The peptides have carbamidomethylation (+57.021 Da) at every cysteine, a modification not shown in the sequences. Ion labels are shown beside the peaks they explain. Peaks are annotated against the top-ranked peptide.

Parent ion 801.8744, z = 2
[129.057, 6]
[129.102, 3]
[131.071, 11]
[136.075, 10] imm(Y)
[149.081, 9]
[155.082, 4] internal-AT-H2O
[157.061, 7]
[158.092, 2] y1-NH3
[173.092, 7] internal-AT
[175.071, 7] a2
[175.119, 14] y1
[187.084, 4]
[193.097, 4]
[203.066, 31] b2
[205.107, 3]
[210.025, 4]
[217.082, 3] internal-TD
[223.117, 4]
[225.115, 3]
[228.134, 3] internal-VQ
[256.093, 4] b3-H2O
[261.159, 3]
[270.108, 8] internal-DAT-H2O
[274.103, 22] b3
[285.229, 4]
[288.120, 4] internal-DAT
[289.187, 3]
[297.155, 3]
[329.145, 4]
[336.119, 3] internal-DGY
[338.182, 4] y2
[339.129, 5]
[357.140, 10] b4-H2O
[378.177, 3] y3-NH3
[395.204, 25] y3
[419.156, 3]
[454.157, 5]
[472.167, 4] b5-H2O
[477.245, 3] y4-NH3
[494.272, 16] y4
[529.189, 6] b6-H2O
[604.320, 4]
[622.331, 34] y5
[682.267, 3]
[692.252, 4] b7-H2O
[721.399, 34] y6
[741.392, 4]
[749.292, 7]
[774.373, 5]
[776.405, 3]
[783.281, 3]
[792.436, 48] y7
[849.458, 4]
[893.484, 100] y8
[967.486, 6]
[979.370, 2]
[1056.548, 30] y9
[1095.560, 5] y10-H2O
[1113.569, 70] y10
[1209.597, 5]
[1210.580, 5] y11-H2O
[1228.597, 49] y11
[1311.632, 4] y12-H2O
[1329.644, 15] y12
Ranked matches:
  SDATDGYTAVQVGYR - 99%
Formula: C68H103N19O26
Precursor mass error: +1.3 ppm
Bonds covered: 13 of 14
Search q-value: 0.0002
Neutral mass: 1601.734 Da
Residues the ladder does not order: S1-D2

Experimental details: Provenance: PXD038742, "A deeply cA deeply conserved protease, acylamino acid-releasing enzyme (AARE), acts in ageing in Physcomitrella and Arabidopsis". The sample: organism: Physcomitrella patens. Protease used: trypsin. Tandem mass spectra were obtained on Q Exactive.